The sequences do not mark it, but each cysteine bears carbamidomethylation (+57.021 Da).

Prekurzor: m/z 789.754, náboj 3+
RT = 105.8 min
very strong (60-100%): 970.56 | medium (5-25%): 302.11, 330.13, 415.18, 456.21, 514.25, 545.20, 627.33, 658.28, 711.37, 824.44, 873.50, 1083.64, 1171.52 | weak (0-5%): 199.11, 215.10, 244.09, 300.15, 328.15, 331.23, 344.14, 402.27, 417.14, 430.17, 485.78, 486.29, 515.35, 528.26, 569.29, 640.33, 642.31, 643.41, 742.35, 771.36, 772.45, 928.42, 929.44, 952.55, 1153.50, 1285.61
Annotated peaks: 970.56 is y_9+, 1083.64 is y_10+, 1171.52 is b_10+, 514.25 is b_5+, 415.18 is int(DDLA), 330.13 is b_3+, 873.50 is y_8+, 627.33 is b_6+, 545.20 is int(DWDQ), 456.21 is int(PTEQ), 302.11 is int(DW), 344.14 is int(DDL), 300.15 is int(DLA), 402.27 is y_4+, 244.09 is int(DQ), 742.35 is b_7+, 952.55 is y_9-H2O+, 772.45 is y_7+, 640.33 is int(PTEQLA), 485.78 is y_9++, 215.10 is b_2+, 569.29 is int(PTEQL), 430.17 is int(WDQ), 331.23 is y_3+, 515.35 is y_5+, 417.14 is int(DWD), 1153.50 is b_10-H2O+, 643.41 is y_6+, 199.11 is int(PT), 328.15 is int(PTE)
Rank 1: VDDLALDWDQIIPTEQLAAIK (very high)
Calculated monoisotopic mass: 2366.2369 Da; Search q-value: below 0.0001; From protein: CHD1 protein (SMACR_02791, A0A8S9A2P4); Organism: Sordaria macrospora; Precursor neutral mass: 2366.240 Da

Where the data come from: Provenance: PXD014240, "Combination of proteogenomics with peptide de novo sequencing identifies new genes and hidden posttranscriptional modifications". The sample comes from Sordaria macrospora. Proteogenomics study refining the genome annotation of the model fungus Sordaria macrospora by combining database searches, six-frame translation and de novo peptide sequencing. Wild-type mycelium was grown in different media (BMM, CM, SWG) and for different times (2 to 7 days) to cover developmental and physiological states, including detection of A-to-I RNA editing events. Sample details: strain: R19027 (wild type); genotype: wild type; genome: PRJNA391581; material: mycelium; time: 7 days; medium: BMM liquid medium; method: trypsin digestion, pH 8. The digest was prepared with trypsin.